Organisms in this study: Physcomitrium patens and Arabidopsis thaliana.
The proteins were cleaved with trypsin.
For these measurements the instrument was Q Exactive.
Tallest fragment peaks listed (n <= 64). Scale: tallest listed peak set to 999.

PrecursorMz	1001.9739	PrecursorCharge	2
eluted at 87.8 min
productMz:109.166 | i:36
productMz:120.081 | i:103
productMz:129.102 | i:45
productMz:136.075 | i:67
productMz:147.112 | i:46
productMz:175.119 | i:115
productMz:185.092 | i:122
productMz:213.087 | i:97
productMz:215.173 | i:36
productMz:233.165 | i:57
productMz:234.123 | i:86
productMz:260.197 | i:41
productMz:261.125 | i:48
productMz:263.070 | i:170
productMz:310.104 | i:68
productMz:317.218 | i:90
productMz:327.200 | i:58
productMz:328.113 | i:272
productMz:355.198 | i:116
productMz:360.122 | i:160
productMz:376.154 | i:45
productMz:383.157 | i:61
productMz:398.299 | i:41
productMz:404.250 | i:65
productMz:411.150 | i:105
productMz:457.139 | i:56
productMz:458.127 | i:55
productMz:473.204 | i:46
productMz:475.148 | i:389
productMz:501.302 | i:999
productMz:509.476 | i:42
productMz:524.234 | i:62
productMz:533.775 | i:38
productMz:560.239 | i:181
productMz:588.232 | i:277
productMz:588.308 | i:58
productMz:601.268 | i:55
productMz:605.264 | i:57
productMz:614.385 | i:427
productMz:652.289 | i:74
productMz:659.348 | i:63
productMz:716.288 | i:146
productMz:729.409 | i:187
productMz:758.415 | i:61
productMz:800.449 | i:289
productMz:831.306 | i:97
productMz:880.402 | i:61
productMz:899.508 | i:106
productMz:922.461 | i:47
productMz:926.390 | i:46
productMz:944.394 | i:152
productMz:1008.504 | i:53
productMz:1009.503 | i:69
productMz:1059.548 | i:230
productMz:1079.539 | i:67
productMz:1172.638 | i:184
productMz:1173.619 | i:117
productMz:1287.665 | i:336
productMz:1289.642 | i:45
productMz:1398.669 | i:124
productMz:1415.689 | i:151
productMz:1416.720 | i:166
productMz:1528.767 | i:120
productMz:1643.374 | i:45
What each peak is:
y1: 147.11
y2: 260.20
y3: 317.22
y4: 404.25
y5: 501.30
y6: 614.39
y7: 729.41
y8: 800.45
y10: 1059.55
y11: 1172.64
y12: 1287.67
b2: 213.09
b3: 328.11
b4: 475.15
b5: 588.23
b6: 716.29
b8: 944.39
y1-H2O: 129.10
b3-H2O: 310.10
b4-CH4SO: 411.15
b4-H2O: 457.14
b5-CH4SO: 524.23
b6-CH4SO: 652.29
b8-CH4SO: 880.40
b8-H2O: 926.39
a2: 185.09
a5: 560.24
internal-M(+15.99)L: 261.13
internal-DM(+15.99): 263.07
internal-LPSG: 355.20
internal-PDM(+15.99): 360.12
internal-DM(+15.99)L: 376.15
internal-PDM(+15.99)L: 473.20
Leading candidate: DPDM(+15.99)LQDLC(+57.02)VADLPSGIK (confidence 0.99)
PTMs: oxidation on M4 and carbamidomethylation on C9
Chemical formula: C84H139N21O31S2
Precursor mass error: -2.7 ppm
From protein: Germin-like protein subfamily 2 member 1 (GLP4, P94014)
Residues: 24-41
Protein's organism: Arabidopsis thaliana
Neutral mass: 2001.933 Da
Cleavage: one end was not made by the enzyme